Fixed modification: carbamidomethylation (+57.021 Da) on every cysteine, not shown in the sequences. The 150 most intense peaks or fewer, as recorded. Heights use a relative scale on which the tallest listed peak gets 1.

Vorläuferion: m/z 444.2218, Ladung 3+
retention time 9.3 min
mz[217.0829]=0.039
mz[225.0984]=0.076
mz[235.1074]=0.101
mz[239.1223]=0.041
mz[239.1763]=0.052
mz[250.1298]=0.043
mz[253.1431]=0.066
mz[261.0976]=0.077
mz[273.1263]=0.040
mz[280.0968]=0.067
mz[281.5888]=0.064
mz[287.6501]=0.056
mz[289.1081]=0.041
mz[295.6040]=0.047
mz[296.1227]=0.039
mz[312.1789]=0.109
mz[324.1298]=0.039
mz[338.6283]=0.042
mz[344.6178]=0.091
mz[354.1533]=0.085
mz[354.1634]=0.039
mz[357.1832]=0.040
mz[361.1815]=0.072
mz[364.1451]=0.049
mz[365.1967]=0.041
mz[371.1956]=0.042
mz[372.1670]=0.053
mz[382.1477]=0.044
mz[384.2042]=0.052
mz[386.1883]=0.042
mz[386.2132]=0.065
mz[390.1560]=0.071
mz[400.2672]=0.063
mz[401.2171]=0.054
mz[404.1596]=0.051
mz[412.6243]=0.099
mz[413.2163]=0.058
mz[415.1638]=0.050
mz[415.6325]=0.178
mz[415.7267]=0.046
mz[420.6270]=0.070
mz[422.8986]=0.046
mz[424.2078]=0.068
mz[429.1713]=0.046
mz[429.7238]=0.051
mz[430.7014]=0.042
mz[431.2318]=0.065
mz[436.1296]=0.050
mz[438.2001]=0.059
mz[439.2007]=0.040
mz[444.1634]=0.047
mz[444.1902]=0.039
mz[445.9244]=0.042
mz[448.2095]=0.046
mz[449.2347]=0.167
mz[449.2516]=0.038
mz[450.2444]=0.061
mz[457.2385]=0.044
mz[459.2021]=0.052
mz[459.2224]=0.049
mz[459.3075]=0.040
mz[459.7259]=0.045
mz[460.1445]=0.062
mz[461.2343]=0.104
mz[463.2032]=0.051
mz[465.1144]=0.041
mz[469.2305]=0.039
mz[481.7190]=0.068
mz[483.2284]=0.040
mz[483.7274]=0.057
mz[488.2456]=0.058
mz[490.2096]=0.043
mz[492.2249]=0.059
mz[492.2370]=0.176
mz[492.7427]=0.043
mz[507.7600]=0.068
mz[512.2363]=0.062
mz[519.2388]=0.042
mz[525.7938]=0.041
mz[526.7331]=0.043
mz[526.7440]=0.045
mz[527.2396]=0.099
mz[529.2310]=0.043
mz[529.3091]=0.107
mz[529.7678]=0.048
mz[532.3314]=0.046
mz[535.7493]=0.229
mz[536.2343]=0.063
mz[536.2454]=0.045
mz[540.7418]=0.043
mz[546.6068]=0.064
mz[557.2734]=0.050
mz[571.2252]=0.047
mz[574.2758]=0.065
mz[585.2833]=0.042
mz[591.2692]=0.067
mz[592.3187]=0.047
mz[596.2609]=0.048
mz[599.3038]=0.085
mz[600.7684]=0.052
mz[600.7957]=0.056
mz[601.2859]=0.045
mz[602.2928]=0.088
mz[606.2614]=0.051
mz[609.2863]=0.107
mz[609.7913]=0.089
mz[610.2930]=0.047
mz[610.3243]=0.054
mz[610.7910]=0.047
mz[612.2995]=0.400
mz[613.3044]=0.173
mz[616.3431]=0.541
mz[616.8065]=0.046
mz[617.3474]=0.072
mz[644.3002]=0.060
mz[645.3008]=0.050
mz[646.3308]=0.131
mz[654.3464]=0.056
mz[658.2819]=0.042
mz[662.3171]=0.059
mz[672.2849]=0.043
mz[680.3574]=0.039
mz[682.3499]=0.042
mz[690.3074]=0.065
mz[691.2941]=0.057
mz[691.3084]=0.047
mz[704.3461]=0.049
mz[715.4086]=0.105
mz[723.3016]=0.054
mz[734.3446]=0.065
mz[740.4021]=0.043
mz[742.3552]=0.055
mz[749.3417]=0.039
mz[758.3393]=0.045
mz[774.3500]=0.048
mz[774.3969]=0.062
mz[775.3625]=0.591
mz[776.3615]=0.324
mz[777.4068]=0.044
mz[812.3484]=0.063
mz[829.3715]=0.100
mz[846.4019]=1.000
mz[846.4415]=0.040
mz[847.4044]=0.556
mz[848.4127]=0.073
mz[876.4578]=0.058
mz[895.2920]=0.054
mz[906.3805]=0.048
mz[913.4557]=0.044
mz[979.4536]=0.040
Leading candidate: IFSHAYYHHR (prob. 0.99)
Elemental formula: C63H83N19O14 | Theoretical neutral mass: 1329.6367 Da | Cleavages seen: 8 of 9 | Neutral mass: 1329.644 Da
Peak annotations:
312.1789 → y2
354.1533 → int FSH-H2O
372.1670 → int FSH
449.2347 → y3
459.2021 → int SHAY
483.7274 → y7-NH3 2+
492.2370 → y7 2+
492.7427 → y7 2+ 13C
526.7440 → y8-H2O 2+
527.2396 → y8-NH3 2+
535.7493 → y8 2+
600.7684 → y9-NH3 2+
609.2863 → y9 2+
609.7913 → y9 2+ 13C
610.2930 → y9 2+ 13C2
610.7910 → y9 2+ 13C3
612.2995 → y4
613.3044 → y4 13C
758.3393 → y5-NH3
775.3625 → y5
776.3615 → y5 13C
829.3715 → y6-NH3
846.4019 → y6
847.4044 → y6 13C
848.4127 → y6 13C2

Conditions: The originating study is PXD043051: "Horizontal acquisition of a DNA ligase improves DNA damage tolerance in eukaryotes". Source species: Adineta vaga. Recorded for this sample: material: whole animal soluble protein extract. Protease: trypsin. For these measurements the instrument was timsTOF Pro.